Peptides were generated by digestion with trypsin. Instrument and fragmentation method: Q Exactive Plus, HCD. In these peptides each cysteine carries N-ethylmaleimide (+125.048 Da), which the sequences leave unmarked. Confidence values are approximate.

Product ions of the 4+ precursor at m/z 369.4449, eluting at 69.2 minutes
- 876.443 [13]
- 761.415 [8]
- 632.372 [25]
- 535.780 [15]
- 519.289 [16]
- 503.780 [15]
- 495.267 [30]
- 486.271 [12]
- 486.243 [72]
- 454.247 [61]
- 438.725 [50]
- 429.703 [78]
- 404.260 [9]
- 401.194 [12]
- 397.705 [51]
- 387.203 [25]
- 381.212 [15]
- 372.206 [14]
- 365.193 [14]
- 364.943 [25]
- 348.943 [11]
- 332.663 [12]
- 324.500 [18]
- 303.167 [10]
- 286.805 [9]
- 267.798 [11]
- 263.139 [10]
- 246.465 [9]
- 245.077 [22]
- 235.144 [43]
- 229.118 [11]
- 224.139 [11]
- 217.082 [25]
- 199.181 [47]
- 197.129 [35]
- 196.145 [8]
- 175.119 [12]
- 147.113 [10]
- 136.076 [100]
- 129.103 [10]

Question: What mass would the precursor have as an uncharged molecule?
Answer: Result 1473.750 Da; calc: (m/z − 1.00728) × 4.

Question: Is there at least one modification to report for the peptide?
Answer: Yes, modified as follows: oxidation on M10.

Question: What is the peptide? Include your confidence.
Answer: QLYVLGHDAM[Oxidation]RR, secure

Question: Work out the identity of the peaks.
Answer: 136.076 -> imm(Y), 429.703 -> y_7^2, 486.243 -> y_8^2, 454.247 -> y_8-CH4SO^2, 397.705 -> y_7-CH4SO^2, 235.144 -> int(YV-CO), 387.203 -> b_3-H2O, 364.943 -> parent-H2O^4, 324.500 -> y_8^3, 535.780 -> y_9^2, 503.780 -> y_9-CH4SO^2, 365.193 -> parent-H2O^4 iso1, 332.663 -> y_5^2, 401.194 -> y_6^2, 175.119 -> y_1, 486.271 -> b_4-H2O, 224.139 -> b_2-H2O, 267.798 -> y_6^3, 263.139 -> int(YV), 286.805 -> y_7^3

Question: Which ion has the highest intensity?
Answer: m/z: 136.076 | Ion: imm(Y) | Description: the immonium ion of tyrosine

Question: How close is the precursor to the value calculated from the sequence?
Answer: We calculate m/z 369.4450, so the error is -0.4 ppm.

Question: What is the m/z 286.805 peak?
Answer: m/z 286.805 is y_7^3: the last 7 residues (GHDAMRR), charge 3+.